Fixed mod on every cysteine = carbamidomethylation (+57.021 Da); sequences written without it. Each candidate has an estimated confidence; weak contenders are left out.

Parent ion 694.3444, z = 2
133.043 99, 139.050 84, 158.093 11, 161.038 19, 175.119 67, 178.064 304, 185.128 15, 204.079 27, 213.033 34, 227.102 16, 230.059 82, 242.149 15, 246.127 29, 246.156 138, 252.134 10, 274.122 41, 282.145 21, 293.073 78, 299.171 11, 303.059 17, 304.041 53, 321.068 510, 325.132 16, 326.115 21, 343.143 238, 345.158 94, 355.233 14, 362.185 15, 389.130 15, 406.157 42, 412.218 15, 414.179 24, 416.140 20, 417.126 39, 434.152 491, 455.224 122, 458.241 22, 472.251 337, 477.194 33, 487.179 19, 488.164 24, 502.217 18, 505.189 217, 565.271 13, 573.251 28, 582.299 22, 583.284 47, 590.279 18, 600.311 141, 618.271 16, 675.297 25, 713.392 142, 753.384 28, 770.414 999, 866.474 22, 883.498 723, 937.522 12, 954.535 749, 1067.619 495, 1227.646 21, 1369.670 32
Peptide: CCLALGLQPEAR (99%)
Mods: only the fixed ones
Formula: C57H98N18O18S2
Monoisotopic mass: 1386.6748 Da
Mass error: -0.4 ppm
Share of listed intensity explained: 84%
Bond coverage: 10 of 11
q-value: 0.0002
Residues whose order the peaks leave open: P9-E10
Fragment annotation: 133.04 a1, 158.09 y1-17, 175.12 y1, 185.13 internal LA, 227.10 internal PE, 242.15 internal LQ, 246.13 internal CL-28, 246.16 y2, 274.12 internal CL, 293.07 a2, 299.17 internal GLQ, 303.06 b2-18, 321.07 b2, 345.16 internal CLA, 355.23 internal LALG, 406.16 a3, 416.14 b3-18, 434.15 b3, 455.22 y4-17, 458.24 internal CLAL, 472.25 y4, 477.19 a4, 487.18 b4-18, 505.19 b4, 582.30 y5-18, 583.28 y5-17, 590.28 a5, 600.31 y5, 618.27 b5, 675.30 b6, 713.39 y6, 753.38 y7-17, 770.41 y7, 866.47 y8-17, 883.50 y8, 954.54 y9, 1067.62 y10, 1227.65 y11

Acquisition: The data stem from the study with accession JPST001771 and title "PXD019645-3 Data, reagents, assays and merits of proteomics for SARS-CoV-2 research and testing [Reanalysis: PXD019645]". The sample: material: cells. The digesting enzyme was trypsin. Acquisition was done on Orbitrap Fusion Lumos.